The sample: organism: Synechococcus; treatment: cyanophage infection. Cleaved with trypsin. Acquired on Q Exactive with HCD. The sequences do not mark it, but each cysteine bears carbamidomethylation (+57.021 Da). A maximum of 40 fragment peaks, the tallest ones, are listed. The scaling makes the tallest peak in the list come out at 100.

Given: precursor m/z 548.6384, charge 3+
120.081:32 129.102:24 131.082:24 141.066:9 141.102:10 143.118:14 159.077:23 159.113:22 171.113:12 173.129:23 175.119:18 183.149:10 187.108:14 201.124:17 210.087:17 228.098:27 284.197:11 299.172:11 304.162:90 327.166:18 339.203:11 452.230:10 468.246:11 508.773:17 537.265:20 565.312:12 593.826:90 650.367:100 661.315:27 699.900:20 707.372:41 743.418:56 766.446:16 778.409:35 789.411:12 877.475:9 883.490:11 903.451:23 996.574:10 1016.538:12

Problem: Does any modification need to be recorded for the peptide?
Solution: None.

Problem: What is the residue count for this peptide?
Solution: The peptide has 15 residues.

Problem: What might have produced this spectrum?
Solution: GTSVLGLLNKLEDER (0.99)

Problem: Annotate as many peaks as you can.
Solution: 175.119 y1, 304.162 y2, 661.315 y5, 789.411 y6, 903.451 y7, 452.230 y7++, 1016.538 y8, 508.773 y8++, 565.312 y9++, 593.826 y10++, 650.367 y11++, 699.900 y12++, 743.418 y13++, 159.077 b2, 141.066 b2-H2O, 228.098 b3-H2O, 327.166 b4-H2O, 131.082 a2, 143.118 internal LG-CO, 159.113 internal SV-CO, 171.113 internal LG, 187.108 internal SV, 284.197 internal LGL

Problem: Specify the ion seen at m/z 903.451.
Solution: It is y7 at m/z 903.451: the last 7 residues (NKLEDER), charge 1+.

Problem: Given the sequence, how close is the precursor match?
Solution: Expected m/z 548.6369; deviation +2.7 ppm.

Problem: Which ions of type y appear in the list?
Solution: y1, y2, y5, y6, y7, y8, y9, y10, y11, y12 and y13.

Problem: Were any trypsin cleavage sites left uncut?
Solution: The chain stayed uncut after K10, which makes 1.